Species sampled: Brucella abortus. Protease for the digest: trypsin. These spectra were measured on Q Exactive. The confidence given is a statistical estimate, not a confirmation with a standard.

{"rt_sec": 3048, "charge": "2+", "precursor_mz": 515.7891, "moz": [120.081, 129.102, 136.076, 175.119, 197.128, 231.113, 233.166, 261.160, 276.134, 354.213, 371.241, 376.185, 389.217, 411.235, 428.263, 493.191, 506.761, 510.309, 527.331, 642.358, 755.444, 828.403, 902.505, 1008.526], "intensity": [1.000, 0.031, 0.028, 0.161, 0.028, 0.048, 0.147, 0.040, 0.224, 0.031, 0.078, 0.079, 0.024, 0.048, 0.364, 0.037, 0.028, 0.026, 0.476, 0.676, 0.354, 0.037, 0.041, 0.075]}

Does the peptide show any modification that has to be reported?
No, none.

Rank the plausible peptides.
GAFLDVGPVR
ID confidence: 99%

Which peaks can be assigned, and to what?
120.081: imm(F) | 175.119: y(1) | 197.128: int. PV | 233.166: int. FL-CO | 261.160: int. FL | 276.134: b(3) | 354.213: y(3)-NH3 | 371.241: y(3) | 376.185: int. FLD | 389.217: b(4) | 411.235: y(4)-NH3 | 428.263: y(4) | 510.309: y(5)-NH3 | 527.331: y(5) | 642.358: y(6) | 755.444: y(7) | 902.505: y(8)

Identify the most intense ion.
m/z 120.081 corresponds to imm(F), i.e. the immonium ion of phenylalanine.

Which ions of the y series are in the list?
y1, y3, y4, y5, y6, y7 and y8.